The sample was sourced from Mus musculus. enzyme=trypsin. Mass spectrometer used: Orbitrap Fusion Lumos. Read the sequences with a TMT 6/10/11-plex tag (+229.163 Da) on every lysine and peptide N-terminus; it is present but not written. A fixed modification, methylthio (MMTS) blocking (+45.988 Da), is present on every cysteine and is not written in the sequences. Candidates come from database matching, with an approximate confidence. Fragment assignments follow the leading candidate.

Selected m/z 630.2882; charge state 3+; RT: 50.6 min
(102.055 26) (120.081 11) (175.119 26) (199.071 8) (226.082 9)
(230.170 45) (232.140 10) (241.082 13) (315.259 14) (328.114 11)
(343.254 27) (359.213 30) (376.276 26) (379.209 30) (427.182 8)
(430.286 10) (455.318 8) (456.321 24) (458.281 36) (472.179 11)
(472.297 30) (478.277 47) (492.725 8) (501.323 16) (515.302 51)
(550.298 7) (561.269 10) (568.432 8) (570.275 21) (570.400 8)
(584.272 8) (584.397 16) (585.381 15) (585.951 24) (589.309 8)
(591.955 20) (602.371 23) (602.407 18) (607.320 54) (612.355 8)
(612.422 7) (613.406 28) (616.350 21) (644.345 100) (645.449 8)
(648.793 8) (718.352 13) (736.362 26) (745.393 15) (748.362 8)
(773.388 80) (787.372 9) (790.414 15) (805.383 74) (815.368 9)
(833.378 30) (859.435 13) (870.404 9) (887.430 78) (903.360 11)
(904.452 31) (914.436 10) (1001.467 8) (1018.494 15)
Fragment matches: 232.140 [y2 +RG], 379.209 [y3 +F], 478.277 [y4 +V], 607.320 [y5 +E], 736.362 [y6 +E], 903.360 [y7 +S(ph)], 359.213 [b1 +E], 458.281 [b2 +V], 515.302 [b3 +G], 644.345 [b4 +E], 773.388 [b5 +E], 887.430 [b6 +N], 589.309 [y5-H2O], 718.352 [y6-H2O], 805.383 [y7-H3PO4], 904.452 [y8-H3PO4], 1018.494 [y9-H3PO4], 870.404 [b6-NH3], 430.286 [a2], 616.350 [a4], 745.393 [a5], 859.435 [a6], 102.055 [immonium E], 120.081 [immonium F], 230.170 [whole tag]
Shortlist:
#1 EVGEENVS(ph)EEVFRG - very strong, 99%
PTMs: phosphorylation on S8 | Precursor error: -1.4 ppm | Intensity explained: 60% | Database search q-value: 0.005 | Termini: one end was not made by the enzyme | Residues whose order the peaks leave open: R13-G14